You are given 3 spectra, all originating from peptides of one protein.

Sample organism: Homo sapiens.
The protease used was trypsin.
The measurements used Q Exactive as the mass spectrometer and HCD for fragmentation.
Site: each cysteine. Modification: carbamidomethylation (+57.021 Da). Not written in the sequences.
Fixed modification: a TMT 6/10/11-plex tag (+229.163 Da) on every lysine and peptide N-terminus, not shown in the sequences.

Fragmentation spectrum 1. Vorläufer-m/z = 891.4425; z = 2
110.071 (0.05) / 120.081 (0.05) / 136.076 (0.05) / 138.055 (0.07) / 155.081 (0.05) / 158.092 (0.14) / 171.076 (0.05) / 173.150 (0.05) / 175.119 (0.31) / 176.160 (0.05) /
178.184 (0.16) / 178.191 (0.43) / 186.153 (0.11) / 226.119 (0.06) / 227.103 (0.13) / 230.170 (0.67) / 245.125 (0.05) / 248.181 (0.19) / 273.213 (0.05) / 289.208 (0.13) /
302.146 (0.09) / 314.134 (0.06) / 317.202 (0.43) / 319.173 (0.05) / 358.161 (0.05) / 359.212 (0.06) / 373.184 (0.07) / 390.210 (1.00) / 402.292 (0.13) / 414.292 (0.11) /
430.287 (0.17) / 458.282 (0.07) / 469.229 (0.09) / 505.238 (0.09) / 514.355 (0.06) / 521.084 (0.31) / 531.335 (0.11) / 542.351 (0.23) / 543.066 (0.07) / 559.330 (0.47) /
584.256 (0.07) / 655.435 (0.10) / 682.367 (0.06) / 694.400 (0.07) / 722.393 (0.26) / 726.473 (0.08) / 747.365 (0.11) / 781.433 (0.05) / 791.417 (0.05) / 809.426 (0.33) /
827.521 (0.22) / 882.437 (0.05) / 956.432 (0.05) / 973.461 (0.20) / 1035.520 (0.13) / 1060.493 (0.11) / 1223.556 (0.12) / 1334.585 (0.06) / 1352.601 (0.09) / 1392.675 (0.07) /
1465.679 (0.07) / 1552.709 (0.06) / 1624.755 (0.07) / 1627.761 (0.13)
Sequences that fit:
  SIEYSPQ[+0.9840]LEDAGSR (prob. 98%)
Fragment ions: imm. Y 136.076, y(1)-NH3+ 158.092, y(1)+ 175.119, internal-PQ[+0.9840] 227.103, intact tag 230.170, y(2)-NH3+ 245.125, a(1)+ 289.208, y(3)-NH3+ 302.146, internal-SPQ[+0.9840] 314.134, b(1)+ 317.202, y(3)+ 319.173, internal-LED 358.161, y(4)-NH3+ 373.184, y(4)+ 390.210, a(2)+ 402.292, b(2)+ 430.287, internal-PQ[+0.9840]LE 469.229, y(5)+ 505.238, a(3)+ 531.335, b(3)+ 559.330, internal-PQ[+0.9840]LED 584.256, a(4)+ 694.400, b(4)+ 722.393, y(7)+ 747.365, a(5)+ 781.433, b(5)-H2O+ 791.417, b(5)+ 809.426, precursor-H2O++ 882.437, y(9)-NH3+ 956.432, y(9)+ 973.461, b(7)+ 1035.520, y(10)+ 1060.493, y(11)+ 1223.556, y(12)-H2O+ 1334.585, y(12)+ 1352.601, b(10)+ 1392.675, y(13)+ 1465.679

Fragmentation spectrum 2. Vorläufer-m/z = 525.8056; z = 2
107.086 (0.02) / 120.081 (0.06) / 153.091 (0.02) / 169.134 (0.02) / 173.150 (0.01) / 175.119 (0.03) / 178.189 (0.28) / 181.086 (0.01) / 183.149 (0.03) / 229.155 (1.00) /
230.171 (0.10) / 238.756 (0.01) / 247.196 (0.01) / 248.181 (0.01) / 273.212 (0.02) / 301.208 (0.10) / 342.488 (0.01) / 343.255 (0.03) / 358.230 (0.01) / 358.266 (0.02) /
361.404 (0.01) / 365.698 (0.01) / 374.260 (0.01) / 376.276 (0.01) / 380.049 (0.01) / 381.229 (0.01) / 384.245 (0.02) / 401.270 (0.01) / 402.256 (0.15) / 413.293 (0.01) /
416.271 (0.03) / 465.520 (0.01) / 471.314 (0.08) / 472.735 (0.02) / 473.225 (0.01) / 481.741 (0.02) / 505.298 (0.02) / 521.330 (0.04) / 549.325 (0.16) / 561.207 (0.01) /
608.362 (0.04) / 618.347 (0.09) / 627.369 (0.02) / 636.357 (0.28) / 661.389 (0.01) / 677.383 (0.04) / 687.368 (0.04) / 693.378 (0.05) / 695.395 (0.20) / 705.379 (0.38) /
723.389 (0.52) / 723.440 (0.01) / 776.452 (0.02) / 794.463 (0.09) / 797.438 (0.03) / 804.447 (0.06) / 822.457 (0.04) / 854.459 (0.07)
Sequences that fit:
  ATFSSVPL (prob. 98%)
Fragment ions: imm. F 120.081, y(2)+ 229.155, intact tag 230.171, a(1)+ 273.212, b(1)+ 301.208, a(2)+ 374.260, b(2)-H2O+ 384.245, b(2)+ 402.256, a(3)+ 521.330, b(3)+ 549.325, a(4)+ 608.362, b(4)-H2O+ 618.347, b(4)+ 636.357, a(5)+ 695.395, b(5)-H2O+ 705.379, b(5)+ 723.389, a(6)+ 794.463, b(6)-H2O+ 804.447, b(6)+ 822.457

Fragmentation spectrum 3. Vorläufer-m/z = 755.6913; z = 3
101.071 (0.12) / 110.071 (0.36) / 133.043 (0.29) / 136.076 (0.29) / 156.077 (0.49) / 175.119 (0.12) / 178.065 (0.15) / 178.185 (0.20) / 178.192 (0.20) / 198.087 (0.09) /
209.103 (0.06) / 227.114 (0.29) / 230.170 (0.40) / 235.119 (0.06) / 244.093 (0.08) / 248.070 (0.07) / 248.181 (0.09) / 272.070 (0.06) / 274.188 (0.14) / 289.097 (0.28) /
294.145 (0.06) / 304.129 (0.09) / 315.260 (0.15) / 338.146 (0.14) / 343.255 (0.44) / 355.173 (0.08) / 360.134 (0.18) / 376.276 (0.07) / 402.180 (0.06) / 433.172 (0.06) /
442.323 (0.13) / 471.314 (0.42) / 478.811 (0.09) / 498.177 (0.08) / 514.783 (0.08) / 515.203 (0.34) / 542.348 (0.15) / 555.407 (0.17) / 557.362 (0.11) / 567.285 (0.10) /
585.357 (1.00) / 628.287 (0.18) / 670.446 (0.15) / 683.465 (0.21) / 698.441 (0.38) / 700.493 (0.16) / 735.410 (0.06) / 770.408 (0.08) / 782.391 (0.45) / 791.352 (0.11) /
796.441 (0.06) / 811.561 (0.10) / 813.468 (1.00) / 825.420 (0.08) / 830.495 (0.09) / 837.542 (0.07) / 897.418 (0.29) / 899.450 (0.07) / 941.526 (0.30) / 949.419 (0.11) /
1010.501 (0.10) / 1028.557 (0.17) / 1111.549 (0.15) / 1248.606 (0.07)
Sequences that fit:
  IQNLDQSCQGTYICQAH (prob. 99%)
Fragment ions: imm. Q 101.071, imm. H 110.071, imm. C(cam) 133.043, imm. Y 136.076, y(1)+ 156.077, y(2)-H2O+ 209.103, y(2)+ 227.114, intact tag 230.170, internal-DQ 244.093, internal-SC 248.070, internal-CQ 289.097, a(1)+ 315.260, y(3)-NH3+ 338.146, b(1)+ 343.255, y(3)+ 355.173, internal-CQA 360.134, internal-ICQ 402.180, b(2)+ 471.314, y(4)-NH3+ 498.177, y(4)+ 515.203, a(3)+ 557.362, b(3)+ 585.357, y(5)+ 628.287, a(4)+ 670.446, b(4)+ 698.441, y(6)+ 791.352, b(5)-NH3+ 796.441, b(5)+ 813.468, b(6)+ 941.526, y(8)+ 949.419, b(7)+ 1028.557

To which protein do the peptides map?
Basement membrane-specific heparan sulfate proteoglycan core protein (HSPG2, P98160).